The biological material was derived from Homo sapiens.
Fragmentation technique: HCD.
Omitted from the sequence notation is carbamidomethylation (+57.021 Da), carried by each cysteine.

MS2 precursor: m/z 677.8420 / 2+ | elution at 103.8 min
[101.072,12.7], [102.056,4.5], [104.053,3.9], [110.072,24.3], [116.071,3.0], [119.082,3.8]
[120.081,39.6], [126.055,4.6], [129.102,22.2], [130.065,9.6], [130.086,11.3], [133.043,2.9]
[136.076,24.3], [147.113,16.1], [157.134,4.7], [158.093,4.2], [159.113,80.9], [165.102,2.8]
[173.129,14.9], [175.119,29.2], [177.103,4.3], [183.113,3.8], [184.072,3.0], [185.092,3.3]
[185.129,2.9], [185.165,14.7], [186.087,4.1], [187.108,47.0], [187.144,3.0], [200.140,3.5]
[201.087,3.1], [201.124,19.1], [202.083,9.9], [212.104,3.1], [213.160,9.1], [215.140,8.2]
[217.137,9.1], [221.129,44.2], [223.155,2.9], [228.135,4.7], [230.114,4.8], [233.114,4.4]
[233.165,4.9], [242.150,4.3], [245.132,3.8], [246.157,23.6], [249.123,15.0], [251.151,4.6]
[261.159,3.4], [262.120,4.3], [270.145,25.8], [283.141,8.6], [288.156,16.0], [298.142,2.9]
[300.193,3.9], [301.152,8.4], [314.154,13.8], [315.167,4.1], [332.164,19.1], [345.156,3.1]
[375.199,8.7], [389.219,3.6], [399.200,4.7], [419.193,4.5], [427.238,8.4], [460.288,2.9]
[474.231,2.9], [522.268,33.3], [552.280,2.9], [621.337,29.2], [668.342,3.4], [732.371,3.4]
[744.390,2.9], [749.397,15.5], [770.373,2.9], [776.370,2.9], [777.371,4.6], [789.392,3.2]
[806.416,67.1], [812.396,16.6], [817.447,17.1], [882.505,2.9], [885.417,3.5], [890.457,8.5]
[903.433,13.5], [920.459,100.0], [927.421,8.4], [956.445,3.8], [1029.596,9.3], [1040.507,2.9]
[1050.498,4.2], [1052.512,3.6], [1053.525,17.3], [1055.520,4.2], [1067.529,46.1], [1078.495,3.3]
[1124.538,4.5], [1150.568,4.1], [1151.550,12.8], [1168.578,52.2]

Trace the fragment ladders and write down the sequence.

Taking the precursor at m/z 677.8420 with its charge of 2+, we get a neutral mass of 1353.669 Da.

Here is the y series, read from the C-terminus and starting from water plus a proton (19.018):
y1 175.119: +156.101 = R
y2 246.157: +71.038 = A
y3 375.199: +129.042 = tentatively E
y4 522.268: +147.069 = F
y5 621.337: +99.069 = V
y6 749.397: +128.060 = Q
y7 806.416: +57.019 = G
y8 920.459: +114.043 = N
y9 1067.529: +147.070 = F
y10 1168.578: +101.049 = T
Delta mass, final y ion to intact peptide (MH+): 186.10 = possibly W, or S + V (order not shown)

The b-ion series, read from the N-terminus, with a start of 1.007 (one proton):
b2 187.108: +186.101 = possibly S + V (order not shown)
b3 288.156: +101.048 = T

Reading, N- to C-terminus: {186.101}TFNGQVF{129.042}AR (unresolved stretches are given as masses).

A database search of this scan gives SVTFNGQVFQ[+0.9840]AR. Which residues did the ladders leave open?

186.101 = SV (calculated 186.100)
129.042 = Q[+0.9840] (calculated 129.043)
Total: 1353.668 Da calculated, 1353.669 Da from the precursor.

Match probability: 99%
Peak annotations:
y_8: 920.46
a_2: 159.11
y_7: 806.42
y_10: 1168.58
b_2: 187.11
y_9: 1067.53
int TF-CO: 221.13
immonium F: 120.08
y_4: 522.27
y_5: 621.34
y_1: 175.12
b_3-H2O: 270.15
y_2: 246.16
int VT: 201.12
b_3: 288.16
y_6: 749.40
int TF: 249.12
int VT-CO: 173.13
y_8-NH3: 903.43
y_10-NH3: 1151.55
immonium Q: 101.07
y_3: 375.20
int QV: 228.14
int NGQV: 399.20
int FN: 262.12
y_1-NH3: 158.09
y_9-NH3: 1050.50
y_10-H2O: 1150.57
int GQ: 186.09
int VT-H2O: 183.11
int QV-CO: 200.14
y_6-NH3: 732.37
y_7-NH3: 789.39
int Q[+0.9840]A: 201.09